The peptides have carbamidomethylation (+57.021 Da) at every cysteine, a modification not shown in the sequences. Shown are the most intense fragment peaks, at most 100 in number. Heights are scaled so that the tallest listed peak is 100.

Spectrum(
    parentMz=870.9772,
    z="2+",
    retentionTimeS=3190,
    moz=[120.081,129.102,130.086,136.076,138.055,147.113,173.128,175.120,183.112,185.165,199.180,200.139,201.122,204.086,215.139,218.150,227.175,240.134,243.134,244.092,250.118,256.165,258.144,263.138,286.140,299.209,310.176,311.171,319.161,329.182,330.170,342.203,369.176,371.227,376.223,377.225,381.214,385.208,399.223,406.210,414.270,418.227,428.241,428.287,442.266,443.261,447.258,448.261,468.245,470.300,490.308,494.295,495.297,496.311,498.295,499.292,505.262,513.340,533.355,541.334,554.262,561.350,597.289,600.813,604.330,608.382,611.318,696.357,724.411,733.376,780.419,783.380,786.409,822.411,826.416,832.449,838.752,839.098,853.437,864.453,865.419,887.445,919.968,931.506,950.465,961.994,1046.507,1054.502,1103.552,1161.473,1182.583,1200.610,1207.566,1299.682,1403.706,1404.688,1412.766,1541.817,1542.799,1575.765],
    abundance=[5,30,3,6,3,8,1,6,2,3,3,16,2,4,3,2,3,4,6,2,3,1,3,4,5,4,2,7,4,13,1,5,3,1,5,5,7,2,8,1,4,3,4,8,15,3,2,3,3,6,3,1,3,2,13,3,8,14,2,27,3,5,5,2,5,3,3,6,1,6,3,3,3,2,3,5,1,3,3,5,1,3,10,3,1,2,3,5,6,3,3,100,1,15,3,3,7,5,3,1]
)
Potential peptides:
1. AKEIVPGDVVEVSVGDK, highly likely, 90%
Modifications: none
Molecular formula: C76H129N19O27
Explained intensity: 60%
Cleavages seen: 13 of 16
From protein: Calcium-transporting ATPase (100113791, A0A7M7T782)
Taxon: Nasonia vitripennis
Precursor neutral mass: 1739.940 Da
Order not shown by the fragments: A1-K2, G7-D8, G15-D16
Interpreted peaks: 1200.610 -> y12; 129.102 -> y1-H2O; 541.334 -> b5; 200.139 -> b2; 1299.682 -> y13; 442.266 -> b4; 513.340 -> a5; 329.182 -> b3; 505.262 -> y5; 147.113 -> y1; 1412.766 -> y14; 311.171 -> b3-H2O; 1103.552 -> y11; 470.300 -> internal-KEIV; 733.376 -> y7; 243.134 -> internal-EI; 1541.817 -> y15; 604.330 -> y6; 597.289 -> internal-PGDVVE; 342.203 -> internal-EIV; 832.449 -> y8; 414.270 -> a4; 319.161 -> y3; 240.134 -> internal-KE-H2O; 931.506 -> y9; 130.086 -> y1-NH3; 369.176 -> internal-VPGD; 215.139 -> internal-EI-CO; 468.245 -> internal-PGDVV; 258.144 -> internal-KE; 418.227 -> y4; 600.813 -> y12²⁺; 183.112 -> b2-NH3; 371.227 -> internal-KEI

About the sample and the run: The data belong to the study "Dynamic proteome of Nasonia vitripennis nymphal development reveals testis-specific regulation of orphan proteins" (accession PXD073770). The specimen is from Nasonia vitripennis. Digestion: trypsin. Measured on Q Exactive HF.